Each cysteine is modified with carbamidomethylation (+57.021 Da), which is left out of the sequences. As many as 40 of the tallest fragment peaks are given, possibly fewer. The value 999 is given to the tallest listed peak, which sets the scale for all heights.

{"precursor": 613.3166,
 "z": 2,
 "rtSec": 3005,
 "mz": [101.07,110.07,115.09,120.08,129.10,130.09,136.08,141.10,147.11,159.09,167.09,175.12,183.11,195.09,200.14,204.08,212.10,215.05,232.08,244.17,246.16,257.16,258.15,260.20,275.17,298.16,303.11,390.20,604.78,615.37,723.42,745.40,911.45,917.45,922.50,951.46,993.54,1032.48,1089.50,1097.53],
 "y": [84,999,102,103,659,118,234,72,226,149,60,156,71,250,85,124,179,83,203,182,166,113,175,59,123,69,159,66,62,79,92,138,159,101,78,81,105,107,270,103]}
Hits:
1. KWGTSYLDQK, probability 99%
Modified residues: none; Chemical formula: C56H84N14O17; Explained intensity: 37%; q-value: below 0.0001; Source protein: Aminotransferase class V domain-containing protein (CAALFM_C102970WA, A0A1D8PCX5); Taxon: Candida albicans; Order taken from the database: G3-L7
Annotated peaks:
Q immonium: 101.07
y1-H2O: 129.10
y1-NH3: 130.09
Y immonium: 136.08
y1: 147.11
W immonium: 159.09
y2-H2O: 257.16
y2-NH3: 258.15
y2: 275.17
b2-NH3: 298.16
y3: 390.20
y8: 911.45
b8: 951.46
y9: 1097.53

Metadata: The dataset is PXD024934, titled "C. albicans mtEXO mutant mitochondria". Source species: Candida albicans. Sample details: material: isolated mitochondria; extract: FASP trypsin digest. The proteins were cleaved with trypsin. For these measurements the instrument was LTQ Orbitrap Elite and fragmentation was done by HCD.